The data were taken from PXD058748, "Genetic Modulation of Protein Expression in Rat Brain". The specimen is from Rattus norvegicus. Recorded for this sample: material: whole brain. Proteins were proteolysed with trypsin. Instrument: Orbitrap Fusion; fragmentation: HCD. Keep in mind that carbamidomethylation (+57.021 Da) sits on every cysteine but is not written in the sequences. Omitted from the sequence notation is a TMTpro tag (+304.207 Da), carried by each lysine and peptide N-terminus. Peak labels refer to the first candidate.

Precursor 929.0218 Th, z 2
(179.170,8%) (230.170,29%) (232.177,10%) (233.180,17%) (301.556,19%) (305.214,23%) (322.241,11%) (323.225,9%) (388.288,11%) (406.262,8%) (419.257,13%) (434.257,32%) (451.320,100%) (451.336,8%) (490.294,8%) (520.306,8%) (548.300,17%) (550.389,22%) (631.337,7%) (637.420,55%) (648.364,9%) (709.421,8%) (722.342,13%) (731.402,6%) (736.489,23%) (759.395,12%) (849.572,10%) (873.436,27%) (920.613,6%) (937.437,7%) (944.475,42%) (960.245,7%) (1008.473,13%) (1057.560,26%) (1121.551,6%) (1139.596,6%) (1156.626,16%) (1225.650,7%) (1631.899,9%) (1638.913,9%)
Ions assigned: 451.320 y(1) +K; 550.389 y(2) +V; 637.420 y(3) +S; 736.489 y(4) +V; 849.572 y(5) +I; 920.613 y(6) +A; 434.257 b(1) +E; 548.300 b(2) +N; 937.437 b(5) +M(+15.99)QN; 1008.473 b(6) +A; 1121.551 b(7) +I; 631.337 b(3)-CH4SO; 759.395 b(4)-CH4SO; 873.436 b(5)-CH4SO; 944.475 b(6)-CH4SO; 1057.560 b(7)-CH4SO; 1156.626 b(8)-CH4SO; 406.262 a(1); 520.306 a(2); 305.214 intact tag
Sequences that fit:
1) ENM(+15.99)QNAIVSVK (near certain)
PTMs: oxidation on M3; Formula: C67[13C]14H139N17[15N]4O25S; Calculated monoisotopic mass: 1856.0323 Da; Precursor error: -1.7 ppm; Intensity explained: 68%; Backbone bonds with an ion: 8 of 10; Species: Rattus norvegicus; Residues the ladder does not order: M3-N5